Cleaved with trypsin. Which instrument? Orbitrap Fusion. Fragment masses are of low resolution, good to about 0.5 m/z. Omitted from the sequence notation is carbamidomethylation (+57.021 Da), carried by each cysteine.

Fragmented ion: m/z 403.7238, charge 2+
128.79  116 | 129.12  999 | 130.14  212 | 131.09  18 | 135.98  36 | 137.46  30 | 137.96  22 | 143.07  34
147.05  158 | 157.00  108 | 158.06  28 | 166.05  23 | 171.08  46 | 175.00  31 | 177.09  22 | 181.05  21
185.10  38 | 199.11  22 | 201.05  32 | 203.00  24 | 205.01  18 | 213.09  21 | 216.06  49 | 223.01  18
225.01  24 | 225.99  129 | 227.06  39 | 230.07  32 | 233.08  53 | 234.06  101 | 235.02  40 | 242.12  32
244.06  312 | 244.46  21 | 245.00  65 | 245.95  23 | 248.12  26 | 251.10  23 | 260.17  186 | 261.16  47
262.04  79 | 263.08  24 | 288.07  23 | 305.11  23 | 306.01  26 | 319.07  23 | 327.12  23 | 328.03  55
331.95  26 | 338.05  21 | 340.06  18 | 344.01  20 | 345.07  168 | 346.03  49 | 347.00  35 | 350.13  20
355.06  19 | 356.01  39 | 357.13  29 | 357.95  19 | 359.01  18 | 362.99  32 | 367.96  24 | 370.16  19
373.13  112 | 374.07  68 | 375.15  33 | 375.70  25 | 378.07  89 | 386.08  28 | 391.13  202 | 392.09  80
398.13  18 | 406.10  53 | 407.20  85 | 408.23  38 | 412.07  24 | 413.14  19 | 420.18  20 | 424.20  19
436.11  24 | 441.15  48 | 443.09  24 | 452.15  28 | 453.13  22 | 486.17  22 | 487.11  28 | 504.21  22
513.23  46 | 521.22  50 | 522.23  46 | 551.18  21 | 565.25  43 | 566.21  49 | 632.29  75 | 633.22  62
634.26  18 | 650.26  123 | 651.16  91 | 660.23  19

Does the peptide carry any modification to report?
None to report.

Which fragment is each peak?
y1 = 147.05, y2 = 260.17, y3 = 407.20, y4 = 521.22, y5 = 650.26, b2 = 157.00, a2 = 129.12

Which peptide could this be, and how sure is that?
#1 GVENFLK [98%]